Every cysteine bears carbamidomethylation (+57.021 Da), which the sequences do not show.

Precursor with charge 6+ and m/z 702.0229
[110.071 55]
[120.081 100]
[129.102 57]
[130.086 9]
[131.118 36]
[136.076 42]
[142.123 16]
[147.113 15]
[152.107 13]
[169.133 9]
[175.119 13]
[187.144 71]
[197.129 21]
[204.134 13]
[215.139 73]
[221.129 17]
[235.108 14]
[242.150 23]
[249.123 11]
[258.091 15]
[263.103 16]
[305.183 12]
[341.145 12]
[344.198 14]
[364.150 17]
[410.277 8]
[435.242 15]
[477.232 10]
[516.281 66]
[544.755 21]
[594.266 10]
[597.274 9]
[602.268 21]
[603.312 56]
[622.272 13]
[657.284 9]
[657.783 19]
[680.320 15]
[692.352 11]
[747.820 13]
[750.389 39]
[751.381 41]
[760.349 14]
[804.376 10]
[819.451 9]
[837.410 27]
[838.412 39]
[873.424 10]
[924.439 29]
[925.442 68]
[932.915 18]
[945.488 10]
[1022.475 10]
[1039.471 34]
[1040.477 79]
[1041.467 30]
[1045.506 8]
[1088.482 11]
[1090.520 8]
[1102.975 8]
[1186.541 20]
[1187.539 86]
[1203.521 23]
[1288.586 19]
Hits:
1. LQGSM[Oxidation]LKPSSLVVVHPLAKPGADPCLYQN[Deamidated]GGCEHICKK at M+1, probability 0.60
Fragment ions:
y1+: 147.11
y3+: 435.24
y9+: 1088.48
y9++: 544.76
y10+: 1203.52
y10++: 602.27
y12++: 747.82
y13++: 804.38
y15++: 932.92
y15+++: 622.27
y19++: 1102.98
b2+: 242.15
y1-H2O+: 129.10
y1-NH3+: 130.09
y11-H2O++: 657.28
y11-NH3++: 657.78
H immonium: 110.07
Y immonium: 136.08

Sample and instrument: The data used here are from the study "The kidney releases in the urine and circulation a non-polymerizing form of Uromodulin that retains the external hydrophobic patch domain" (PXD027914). The sample was obtained from Homo sapiens. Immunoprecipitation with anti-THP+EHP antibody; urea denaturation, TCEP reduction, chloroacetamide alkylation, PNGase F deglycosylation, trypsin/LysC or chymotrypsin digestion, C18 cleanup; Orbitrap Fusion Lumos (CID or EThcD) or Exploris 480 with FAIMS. Sample conditions: material: urine; method: Orbitrap Exploris 480, FAIMS 3 compensation voltages, 180 min gradient. Proteolysis was carried out with trypsin. The spectra were recorded with HCD fragmentation.